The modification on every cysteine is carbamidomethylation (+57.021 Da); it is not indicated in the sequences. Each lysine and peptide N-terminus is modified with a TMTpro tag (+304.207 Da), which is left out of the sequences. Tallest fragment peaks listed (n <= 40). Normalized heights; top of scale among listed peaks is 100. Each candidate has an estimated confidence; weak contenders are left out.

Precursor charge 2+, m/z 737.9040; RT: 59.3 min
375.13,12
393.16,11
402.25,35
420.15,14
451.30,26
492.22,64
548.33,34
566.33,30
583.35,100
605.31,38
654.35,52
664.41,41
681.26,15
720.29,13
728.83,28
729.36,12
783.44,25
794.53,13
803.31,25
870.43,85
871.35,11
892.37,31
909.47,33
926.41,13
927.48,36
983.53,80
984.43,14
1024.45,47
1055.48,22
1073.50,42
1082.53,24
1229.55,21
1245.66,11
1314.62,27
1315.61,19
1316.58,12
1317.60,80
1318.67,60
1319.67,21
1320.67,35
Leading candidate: AGDFVDDK
How sure: 98%
Not ruled out: none in contention
Mods: only the fixed ones
Molecular formula: C53[13C]14H105N11[15N]4O21
Monoisotopic mass: 1473.7961 Da
Intensity explained: 22%
Cleavages seen: 4 of 7
Species: Streptomyces formicae
Precursor neutral mass: 1473.793 Da
Order not shown by the fragments: A1-D3, F4-V5
Ions assigned:
375.13,12 <?>
393.16,11 <?>
402.25,35 <?>
420.15,14 <?>
451.30,26 <y1>
492.22,64 <?>
548.33,34 <b3>
566.33,30 <y2>
583.35,100 <?>
605.31,38 <?>
654.35,52 <?>
664.41,41 <?>
681.26,15 <y3>
720.29,13 <?>
728.83,28 <parent-H2O^2>
729.36,12 <?>
783.44,25 <?>
794.53,13 <b5>
803.31,25 <?>
870.43,85 <?>
871.35,11 <?>
892.37,31 <?>
909.47,33 <b6>
926.41,13 <?>
927.48,36 <y5>
983.53,80 <?>
984.43,14 <?>
1024.45,47 <b7>
1055.48,22 <?>
1073.50,42 <?>
1082.53,24 <y7-NH3>
1229.55,21 <?>
1245.66,11 <?>
1314.62,27 <?>
1315.61,19 <?>
1316.58,12 <?>
1317.60,80 <?>
1318.67,60 <?>
1319.67,21 <?>
1320.67,35 <?>

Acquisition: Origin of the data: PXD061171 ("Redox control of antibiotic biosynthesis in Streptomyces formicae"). Taxonomy: Streptomyces formicae. The digesting enzyme was trypsin. MS2 spectra: CID, acquired on Orbitrap Eclipse. Expect fragment mass errors of up to 0.5 m/z.